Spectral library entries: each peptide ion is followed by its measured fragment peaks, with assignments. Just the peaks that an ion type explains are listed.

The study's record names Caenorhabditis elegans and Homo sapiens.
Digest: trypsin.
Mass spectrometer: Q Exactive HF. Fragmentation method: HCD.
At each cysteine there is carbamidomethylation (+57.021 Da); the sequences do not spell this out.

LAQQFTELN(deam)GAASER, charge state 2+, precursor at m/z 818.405
120.081 53 F immonium
129.066 13 int(GA)
157.134 24 a2
159.076 26 int(AS)
175.119 90 y1
185.129 28 b2
200.103 18 int(AQ)
257.125 24 int(QQ)
276.134 15 int(QF)
313.187 33 b3
328.162 13 int(AQQ)
391.193 18 y3
441.246 15 b4
533.267 13 y5
590.290 100 y6
705.318 81 y7
717.335 20 y13-H2O²⁺
800.394 17 b7-H2O
801.385 20 b7-NH3
947.440 23 y9
1048.498 58 y10
1195.564 43 y11
1306.585 14 y12-NH3
1323.611 22 y12
Confidence: 0.99

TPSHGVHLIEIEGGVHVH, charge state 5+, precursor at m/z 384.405
156.077 81 y1
171.113 17 a2
196.606 35 y3²⁺
237.135 60 y2-H2O
255.145 43 y2
274.650 18 y5²⁺
294.156 64 int(HGV)
303.162 33 y6²⁺
349.672 14 b7-H2O²⁺
358.677 100 b7²⁺
392.204 52 y3
407.240 21 int(GVHL)
415.218 22 b8²⁺
462.209 25 b5-H2O
480.221 22 b5
536.282 17 b10²⁺
548.292 13 y5
561.280 15 b6-H2O
579.289 26 b6
605.317 51 y6
615.299 27 int(PSHGVH)
716.345 28 b7
734.361 26 y7
Confidence: 0.99